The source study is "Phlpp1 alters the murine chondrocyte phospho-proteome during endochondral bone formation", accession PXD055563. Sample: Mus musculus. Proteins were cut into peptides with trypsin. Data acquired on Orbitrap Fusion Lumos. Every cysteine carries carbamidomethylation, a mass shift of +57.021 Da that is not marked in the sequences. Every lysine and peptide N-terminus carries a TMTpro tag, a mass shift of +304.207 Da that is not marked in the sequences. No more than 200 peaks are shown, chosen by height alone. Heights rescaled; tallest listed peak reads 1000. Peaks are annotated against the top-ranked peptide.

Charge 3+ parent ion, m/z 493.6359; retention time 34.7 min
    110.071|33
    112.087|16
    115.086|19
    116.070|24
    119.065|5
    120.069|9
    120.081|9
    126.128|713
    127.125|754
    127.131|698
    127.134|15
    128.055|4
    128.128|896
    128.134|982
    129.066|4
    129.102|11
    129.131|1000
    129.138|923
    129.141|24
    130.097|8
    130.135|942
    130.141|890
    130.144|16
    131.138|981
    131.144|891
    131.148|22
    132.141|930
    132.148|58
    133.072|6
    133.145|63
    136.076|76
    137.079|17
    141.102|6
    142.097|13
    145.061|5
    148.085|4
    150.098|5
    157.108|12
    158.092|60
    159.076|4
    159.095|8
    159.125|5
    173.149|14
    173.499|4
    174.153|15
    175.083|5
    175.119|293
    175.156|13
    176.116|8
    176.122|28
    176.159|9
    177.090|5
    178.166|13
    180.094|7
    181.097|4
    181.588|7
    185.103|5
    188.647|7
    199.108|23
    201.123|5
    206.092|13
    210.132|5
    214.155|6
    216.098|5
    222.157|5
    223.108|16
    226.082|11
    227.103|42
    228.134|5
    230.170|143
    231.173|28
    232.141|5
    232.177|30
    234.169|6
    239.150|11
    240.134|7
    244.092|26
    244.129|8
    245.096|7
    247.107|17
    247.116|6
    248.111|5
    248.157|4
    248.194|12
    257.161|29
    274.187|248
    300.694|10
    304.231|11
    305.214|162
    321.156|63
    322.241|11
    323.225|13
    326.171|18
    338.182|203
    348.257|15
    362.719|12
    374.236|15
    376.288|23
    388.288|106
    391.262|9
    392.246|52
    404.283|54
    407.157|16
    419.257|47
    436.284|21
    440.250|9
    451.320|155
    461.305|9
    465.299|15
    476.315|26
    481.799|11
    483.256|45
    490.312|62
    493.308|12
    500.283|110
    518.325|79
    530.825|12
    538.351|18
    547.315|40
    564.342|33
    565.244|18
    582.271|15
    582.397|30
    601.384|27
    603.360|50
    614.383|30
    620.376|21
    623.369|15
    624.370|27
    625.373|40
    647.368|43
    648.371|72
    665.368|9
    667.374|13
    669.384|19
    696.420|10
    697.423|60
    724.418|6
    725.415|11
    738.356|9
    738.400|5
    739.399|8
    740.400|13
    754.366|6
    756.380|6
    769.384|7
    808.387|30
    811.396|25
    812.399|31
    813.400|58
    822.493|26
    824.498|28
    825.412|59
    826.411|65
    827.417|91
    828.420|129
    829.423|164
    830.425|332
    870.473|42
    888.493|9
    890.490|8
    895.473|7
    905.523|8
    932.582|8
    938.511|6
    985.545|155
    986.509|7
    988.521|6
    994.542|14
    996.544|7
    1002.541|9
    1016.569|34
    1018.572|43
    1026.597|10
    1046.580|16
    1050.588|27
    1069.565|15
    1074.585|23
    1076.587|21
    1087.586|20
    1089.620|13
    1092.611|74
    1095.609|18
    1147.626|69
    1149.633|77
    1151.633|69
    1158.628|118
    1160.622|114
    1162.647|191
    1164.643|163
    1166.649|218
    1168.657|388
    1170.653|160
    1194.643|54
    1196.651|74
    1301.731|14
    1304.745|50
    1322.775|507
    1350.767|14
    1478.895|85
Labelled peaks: 175.119 [y1+ +R] | 274.187 [y2+ +V] | 500.283 [y4+ +PE] | 932.582 [y5+ +K] | 530.825 [y6++ +Q] | 419.257 [b1+ +N] | 547.315 [b2+ +Q] | 490.312 [b3++ +K] | 603.360 [b5++ +PE] | 157.108 [y1-H2O+] | 158.092 [y1-NH3+] | 257.161 [y2-NH3+] | 483.256 [y4-NH3+] | 481.799 [b3-NH3++] | 391.262 [a1+] | 1478.895 [precursor+] | 112.087 [R-NH3 immonium] | 305.214 [tag ion] | 126.128 [reporter ion] | 127.125 [reporter ion] | 127.131 [reporter ion] | 127.134 [reporter ion] | 128.128 [reporter ion] | 128.134 [reporter ion] | 129.131 [reporter ion] | 129.138 [reporter ion] | 129.141 [reporter ion] | 130.135 [reporter ion] | 130.141 [reporter ion] | 130.144 [reporter ion] | 131.138 [reporter ion] | 131.144 [reporter ion] | 131.148 [reporter ion] | 132.141 [reporter ion] | 132.148 [reporter ion] | 133.145 [reporter ion] | 159.095 [y1-NH3+ isotope] | 176.122 [y1+ isotope]
Candidate peptides: {"NQKPEVR": "90%"}
Modified residues: only the fixed ones | Calculated monoisotopic mass: 1477.8862 Da | Intensity explained: 66% | Bond coverage: 5 of 6 | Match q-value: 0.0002 | Neutral mass: 1477.886 Da